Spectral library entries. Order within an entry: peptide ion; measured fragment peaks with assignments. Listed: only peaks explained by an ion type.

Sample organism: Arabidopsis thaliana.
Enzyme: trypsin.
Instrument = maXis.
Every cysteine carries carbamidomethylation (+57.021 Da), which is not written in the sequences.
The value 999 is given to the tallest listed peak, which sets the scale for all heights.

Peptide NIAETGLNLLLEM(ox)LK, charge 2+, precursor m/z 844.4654
1460.799 | 999 y13
1260.715 | 958 y11
1159.670 | 785 y10
762.444 | 468 y6
989.568 | 456 y8
649.359 | 407 y5
875.526 | 394 y7
428.214 | 346 b4
1389.745 | 341 y12
536.270 | 327 y4
699.370 | 312 b7
926.486 | 278 b9
299.169 | 208 b3
How sure: near certain